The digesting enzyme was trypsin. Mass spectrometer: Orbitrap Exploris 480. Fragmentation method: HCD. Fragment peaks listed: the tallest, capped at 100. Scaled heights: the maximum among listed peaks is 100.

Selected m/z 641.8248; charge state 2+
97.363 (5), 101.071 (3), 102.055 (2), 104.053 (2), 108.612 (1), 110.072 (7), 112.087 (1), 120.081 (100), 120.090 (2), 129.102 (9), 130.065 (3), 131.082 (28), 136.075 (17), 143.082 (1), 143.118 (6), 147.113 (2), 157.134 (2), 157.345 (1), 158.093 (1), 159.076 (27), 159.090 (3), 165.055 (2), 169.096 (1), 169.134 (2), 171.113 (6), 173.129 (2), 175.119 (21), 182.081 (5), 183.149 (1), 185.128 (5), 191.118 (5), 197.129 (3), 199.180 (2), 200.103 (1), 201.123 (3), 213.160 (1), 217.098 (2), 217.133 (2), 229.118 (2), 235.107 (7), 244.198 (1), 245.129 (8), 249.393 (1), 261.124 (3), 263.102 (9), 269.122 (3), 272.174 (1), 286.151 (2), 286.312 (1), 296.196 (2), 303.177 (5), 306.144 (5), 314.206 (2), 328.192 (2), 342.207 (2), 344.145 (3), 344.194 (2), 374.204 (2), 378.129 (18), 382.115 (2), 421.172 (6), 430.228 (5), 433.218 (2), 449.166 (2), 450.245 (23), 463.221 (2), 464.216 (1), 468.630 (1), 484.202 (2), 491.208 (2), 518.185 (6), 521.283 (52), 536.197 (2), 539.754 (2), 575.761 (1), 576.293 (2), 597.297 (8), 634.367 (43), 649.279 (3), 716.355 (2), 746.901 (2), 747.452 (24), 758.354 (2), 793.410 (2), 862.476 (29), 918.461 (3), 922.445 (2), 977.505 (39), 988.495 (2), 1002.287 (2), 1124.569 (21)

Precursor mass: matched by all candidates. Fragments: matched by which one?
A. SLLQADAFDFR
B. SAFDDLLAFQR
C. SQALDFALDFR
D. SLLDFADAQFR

Option B.

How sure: secure
Fragment annotation: 120.081: imm(F); 521.283: y4+; 634.367: y5+; 977.505: y8+; 862.476: y7+; 131.082: a2+; 159.076: b2+; 747.452: y6+; 450.245: y3+; 175.119: y1+; 1124.569: y9+; 378.129: FDD internal; 263.102: FD internal; 235.107: FD-CO internal; 518.185: b5-H2O+; 421.172: b4+; 306.144: b3+; 303.177: y2+; 185.128: LA internal; 201.123: DL-CO internal; 344.145: DDL internal; 101.071: imm(Q); 649.279: b6+; 157.134: LA-CO internal; 536.197: b5+; 433.218: y3-NH3+; 229.118: DL internal; 449.166: AFDD internal; 286.151: y2-NH3+; 158.093: y1-NH3+; 112.087: imm(R-NH3)